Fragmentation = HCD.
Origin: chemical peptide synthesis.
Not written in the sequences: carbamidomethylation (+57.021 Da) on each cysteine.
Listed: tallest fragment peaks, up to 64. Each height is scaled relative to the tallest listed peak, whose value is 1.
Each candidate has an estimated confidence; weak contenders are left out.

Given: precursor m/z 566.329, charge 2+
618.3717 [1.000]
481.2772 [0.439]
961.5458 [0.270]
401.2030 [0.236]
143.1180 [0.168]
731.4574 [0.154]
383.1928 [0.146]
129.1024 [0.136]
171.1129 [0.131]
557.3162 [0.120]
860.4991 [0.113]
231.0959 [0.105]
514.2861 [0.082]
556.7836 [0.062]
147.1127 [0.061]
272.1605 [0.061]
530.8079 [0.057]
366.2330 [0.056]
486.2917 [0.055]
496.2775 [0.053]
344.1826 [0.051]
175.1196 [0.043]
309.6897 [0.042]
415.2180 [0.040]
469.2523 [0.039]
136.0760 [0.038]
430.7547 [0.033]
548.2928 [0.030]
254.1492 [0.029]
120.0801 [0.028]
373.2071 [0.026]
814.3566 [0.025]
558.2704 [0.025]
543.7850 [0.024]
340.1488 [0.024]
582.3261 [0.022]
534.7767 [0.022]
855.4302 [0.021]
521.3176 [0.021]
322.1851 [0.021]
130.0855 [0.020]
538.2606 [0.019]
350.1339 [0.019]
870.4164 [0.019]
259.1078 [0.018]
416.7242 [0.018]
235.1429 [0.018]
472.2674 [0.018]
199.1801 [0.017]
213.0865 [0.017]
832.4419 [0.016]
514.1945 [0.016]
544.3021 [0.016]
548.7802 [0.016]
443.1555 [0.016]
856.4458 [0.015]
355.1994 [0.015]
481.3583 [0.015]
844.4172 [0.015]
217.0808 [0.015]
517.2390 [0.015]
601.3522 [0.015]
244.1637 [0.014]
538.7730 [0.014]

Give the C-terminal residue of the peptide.
That is arginine (R).

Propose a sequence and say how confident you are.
{"AVTEIPAKFR": "99%"}

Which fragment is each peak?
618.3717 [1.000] y5
481.2772 [0.439] y8++
961.5458 [0.270] y8
401.2030 [0.236] b4
143.1180 [0.168] a2
731.4574 [0.154] y6
383.1928 [0.146] b4-H2O
129.1024 [0.136] n/a
171.1129 [0.131] b2
557.3162 [0.120] n/a
860.4991 [0.113] y7
231.0959 [0.105] int(TE)
514.2861 [0.082] b5
556.7836 [0.062] n/a
147.1127 [0.061] n/a
272.1605 [0.061] b3
530.8079 [0.057] y9++
366.2330 [0.056] y6++
486.2917 [0.055] a5
496.2775 [0.053] b5-H2O
344.1826 [0.051] int(TEI)
175.1196 [0.043] y1
309.6897 [0.042] y5++
415.2180 [0.040] n/a
469.2523 [0.039] n/a
136.0760 [0.038] n/a
430.7547 [0.033] y7++
548.2928 [0.030] n/a
254.1492 [0.029] b3-H2O
120.0801 [0.028] imm F
373.2071 [0.026] a4
814.3566 [0.025] n/a
558.2704 [0.025] n/a
543.7850 [0.024] n/a
340.1488 [0.024] n/a
582.3261 [0.022] n/a
534.7767 [0.022] n/a
855.4302 [0.021] n/a
521.3176 [0.021] y4
322.1851 [0.021] y2
130.0855 [0.020] n/a
538.2606 [0.019] n/a
350.1339 [0.019] n/a
870.4164 [0.019] n/a
259.1078 [0.018] n/a
416.7242 [0.018] n/a
235.1429 [0.018] n/a
472.2674 [0.018] y8-H2O++
199.1801 [0.017] n/a
213.0865 [0.017] int(TE-H2O)
832.4419 [0.016] n/a
514.1945 [0.016] n/a
544.3021 [0.016] n/a
548.7802 [0.016] n/a
443.1555 [0.016] n/a
856.4458 [0.015] n/a
355.1994 [0.015] n/a
481.3583 [0.015] n/a
844.4172 [0.015] n/a
217.0808 [0.015] n/a
517.2390 [0.015] n/a
601.3522 [0.015] n/a
244.1637 [0.014] a3
538.7730 [0.014] n/a

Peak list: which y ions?
y1, y2, y4, y5, y6, y7, y8 and y9.

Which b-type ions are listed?
b2, b3, b4 and b5.